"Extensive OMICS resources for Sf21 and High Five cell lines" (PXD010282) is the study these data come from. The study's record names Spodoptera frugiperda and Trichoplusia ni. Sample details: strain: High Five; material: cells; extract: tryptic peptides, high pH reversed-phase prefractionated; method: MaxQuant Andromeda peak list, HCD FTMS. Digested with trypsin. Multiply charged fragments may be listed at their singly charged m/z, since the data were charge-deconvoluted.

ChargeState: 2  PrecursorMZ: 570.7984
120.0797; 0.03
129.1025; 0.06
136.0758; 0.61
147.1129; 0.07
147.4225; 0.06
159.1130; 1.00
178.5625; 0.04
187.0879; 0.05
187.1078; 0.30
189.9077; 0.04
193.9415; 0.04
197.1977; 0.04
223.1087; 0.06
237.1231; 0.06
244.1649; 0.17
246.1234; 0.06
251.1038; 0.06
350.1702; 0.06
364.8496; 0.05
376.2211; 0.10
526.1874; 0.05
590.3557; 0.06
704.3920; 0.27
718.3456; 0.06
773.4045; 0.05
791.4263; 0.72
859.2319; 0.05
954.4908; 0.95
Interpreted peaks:
ion	m/z
y1-H2O	129.1025
Y immonium	136.0758
y1	147.1129
a2	159.1130
b2	187.1078
YS-CO internal	223.1087
YS internal	251.1038
b3	350.1702
y4	376.2211
y6	590.3557
y7	704.3920
y8	791.4263
y9	954.4908
Possible peptides: {"SVYSNTLSAAK": "99%"}
Mods: none
Share of listed intensity explained: 83%
Cleavages seen: 6 of 10
Neutral mass: 1139.582 Da
Stretches of unproven order: S1-V2, T6-L7, S8-A10